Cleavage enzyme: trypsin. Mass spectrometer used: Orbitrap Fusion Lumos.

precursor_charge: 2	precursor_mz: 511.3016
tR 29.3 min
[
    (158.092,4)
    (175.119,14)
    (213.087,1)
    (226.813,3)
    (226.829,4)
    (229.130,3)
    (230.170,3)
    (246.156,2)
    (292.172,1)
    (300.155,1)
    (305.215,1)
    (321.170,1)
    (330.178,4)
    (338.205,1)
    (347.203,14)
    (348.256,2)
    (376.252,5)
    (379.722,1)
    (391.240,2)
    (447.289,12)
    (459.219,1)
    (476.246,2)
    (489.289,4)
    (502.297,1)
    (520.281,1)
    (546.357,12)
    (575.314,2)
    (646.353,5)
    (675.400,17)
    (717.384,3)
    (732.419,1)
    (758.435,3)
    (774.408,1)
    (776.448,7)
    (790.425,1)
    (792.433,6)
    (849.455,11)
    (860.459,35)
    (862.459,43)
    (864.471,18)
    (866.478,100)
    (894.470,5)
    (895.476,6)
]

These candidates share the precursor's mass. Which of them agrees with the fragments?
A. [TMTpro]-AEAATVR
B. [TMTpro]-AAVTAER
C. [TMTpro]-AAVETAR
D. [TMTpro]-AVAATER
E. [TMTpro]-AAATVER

[TMTpro]-AAVETAR, listed as C.

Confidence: confident, 99%
Annotation: [(158.092, "y1-NH3"), (175.119, "y1"), (229.130, "y2-NH3"), (246.156, "y2"), (300.155, "internal AVE"), (305.215, "cleaved tag"), (330.178, "y3-NH3"), (347.203, "y3"), (348.256, "a1"), (376.252, "b1"), (447.289, "b2"), (459.219, "y4-NH3"), (476.246, "y4"), (502.297, "prec-H2O++"), (546.357, "b3"), (575.314, "y5"), (646.353, "y6"), (675.400, "b4"), (758.435, "b5-H2O"), (776.448, "b5")]